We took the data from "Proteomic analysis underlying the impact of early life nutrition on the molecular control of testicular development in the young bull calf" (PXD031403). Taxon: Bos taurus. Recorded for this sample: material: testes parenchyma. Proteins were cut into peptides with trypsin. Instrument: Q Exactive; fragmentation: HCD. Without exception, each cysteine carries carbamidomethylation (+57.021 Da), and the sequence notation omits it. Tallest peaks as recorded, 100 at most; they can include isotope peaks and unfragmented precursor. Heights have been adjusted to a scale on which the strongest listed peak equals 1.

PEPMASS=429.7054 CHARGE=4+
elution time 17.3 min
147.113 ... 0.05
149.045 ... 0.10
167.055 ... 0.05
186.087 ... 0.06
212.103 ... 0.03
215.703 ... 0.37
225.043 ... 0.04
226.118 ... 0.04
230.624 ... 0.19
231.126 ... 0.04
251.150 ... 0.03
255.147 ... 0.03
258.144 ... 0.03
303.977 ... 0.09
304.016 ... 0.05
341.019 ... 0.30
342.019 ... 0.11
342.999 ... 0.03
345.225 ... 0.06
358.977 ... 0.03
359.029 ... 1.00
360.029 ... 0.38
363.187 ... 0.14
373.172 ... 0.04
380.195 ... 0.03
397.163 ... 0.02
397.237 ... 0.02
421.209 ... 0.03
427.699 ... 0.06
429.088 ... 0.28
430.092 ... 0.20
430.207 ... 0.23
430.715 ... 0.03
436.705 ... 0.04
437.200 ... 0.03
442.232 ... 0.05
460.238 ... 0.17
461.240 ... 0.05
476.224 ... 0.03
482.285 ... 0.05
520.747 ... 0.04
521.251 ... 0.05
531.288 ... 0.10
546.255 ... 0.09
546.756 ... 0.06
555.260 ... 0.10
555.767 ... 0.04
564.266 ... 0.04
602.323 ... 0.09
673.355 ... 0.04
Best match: ELHNSPHGPASEPSEK
ID confidence: fairly confident
Modified residues: none
Calculated monoisotopic mass: 1714.7911 Da
Bonds covered: 7 of 15
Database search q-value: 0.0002
Protein match: BTB/POZ domain-containing protein KCTD5 (KCTD5, A5PKG7)
Residues: 208-223
Protein's organism: Bos taurus
Precursor neutral mass: 1714.792 Da
Residues whose order the peaks leave open: E1-H3, N4-G8, P9-A10, S14-E15
Annotation: 147.113: y1, 226.118: internal-GPA, 230.624: y4(2+), 231.126: y4(2+) iso1, 258.144: y2-H2O, 363.187: y3, 380.195: b3, 427.699: b8-H2O(2+), 436.705: b8(2+), 442.232: y4-H2O, 460.238: y4, 461.240: y4 iso1, 476.224: b4-H2O, 520.747: b10(2+), 521.251: b10(2+) iso1, 555.260: b11-H2O(2+), 564.266: b11(2+)